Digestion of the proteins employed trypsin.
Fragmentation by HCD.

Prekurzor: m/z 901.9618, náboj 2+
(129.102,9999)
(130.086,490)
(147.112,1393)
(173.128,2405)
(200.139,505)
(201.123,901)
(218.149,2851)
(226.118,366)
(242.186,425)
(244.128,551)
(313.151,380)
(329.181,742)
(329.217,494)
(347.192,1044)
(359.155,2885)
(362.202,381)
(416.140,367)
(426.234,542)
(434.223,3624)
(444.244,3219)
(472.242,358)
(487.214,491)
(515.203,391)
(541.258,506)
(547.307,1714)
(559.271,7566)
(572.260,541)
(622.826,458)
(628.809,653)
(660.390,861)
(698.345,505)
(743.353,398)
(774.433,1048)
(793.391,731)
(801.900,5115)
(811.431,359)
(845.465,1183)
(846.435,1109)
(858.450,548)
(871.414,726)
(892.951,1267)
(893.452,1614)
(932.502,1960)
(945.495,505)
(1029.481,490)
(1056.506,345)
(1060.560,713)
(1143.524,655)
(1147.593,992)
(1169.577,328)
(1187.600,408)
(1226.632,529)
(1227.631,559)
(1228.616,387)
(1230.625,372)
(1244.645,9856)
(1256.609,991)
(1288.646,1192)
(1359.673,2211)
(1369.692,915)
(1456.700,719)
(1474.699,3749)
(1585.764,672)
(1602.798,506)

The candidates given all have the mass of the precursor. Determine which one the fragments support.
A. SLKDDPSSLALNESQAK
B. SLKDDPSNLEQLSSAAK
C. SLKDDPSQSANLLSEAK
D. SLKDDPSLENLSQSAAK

Result: C, SLKDDPSQSANLLSEAK.

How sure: 0.99
Interpreted peaks:
129.102: y1-18
130.086: y1-17
147.112: y1
173.128: a2
200.139: y2-18
201.123: b2
218.149: y2
242.186: internal LK
244.128: internal KD
313.151: internal PSQ
329.181: y3-18
329.217: b3
347.192: y3
359.155: internal KDD
426.234: b4-18
434.223: y4
444.244: b4
472.242: internal LKDD
541.258: b5-18
547.307: y5
559.271: b5
572.260: b11^2
622.826: y12^2
628.809: b12^2
660.390: y6
743.353: b7
774.433: y7
793.391: b15^2
801.900: y15^2
845.465: y8
858.450: y16^2
871.414: b8
892.951: precursor-18^2
893.452: precursor-17^2
932.502: y9
1029.481: b10
1060.560: y10
1143.524: b11
1147.593: y11
1226.632: y12-18
1227.631: y12-18 isotope
1228.616: a12
1244.645: y12
1256.609: b12
1359.673: y13
1369.692: b13
1474.699: y14
1585.764: b15
1602.798: y15